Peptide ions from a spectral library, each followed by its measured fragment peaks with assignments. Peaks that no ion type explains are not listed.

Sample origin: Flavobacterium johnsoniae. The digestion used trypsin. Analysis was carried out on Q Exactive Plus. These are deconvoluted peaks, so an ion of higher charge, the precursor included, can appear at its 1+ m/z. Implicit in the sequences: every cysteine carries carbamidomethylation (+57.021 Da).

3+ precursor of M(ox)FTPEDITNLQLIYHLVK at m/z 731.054
198.087 26 <internal TN-H2O>
216.099 24 <internal TN>
231.113 42 <b2-CH4SO>
246.182 9 <y2>
267.117 35 <a2>
295.111 100 <b2>
301.128 11 <internal YH>
332.160 32 <b3-CH4SO>
342.130 12 <internal PED>
359.264 16 <y3>
396.158 30 <b3>
496.327 22 <y4>
659.390 23 <y5>
772.472 47 <y6>
885.560 55 <y7>
1013.621 30 <y8>
1341.793 19 <y11>
Confidence: high, 99%

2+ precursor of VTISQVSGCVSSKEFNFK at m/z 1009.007
201.123 11 <b2>
216.098 7 <internal SQ>
294.182 11 <y2>
296.196 14 <b3-H2O>
511.288 11 <b5-H2O>
529.297 10 <b5>
555.287 8 <y4>
684.336 12 <y5>
986.490 17 <y8>
1302.620 35 <y11>
1389.651 100 <y12>
1488.710 37 <y13>
1616.749 9 <y14>
1703.812 28 <y15>
Confidence: high, 99%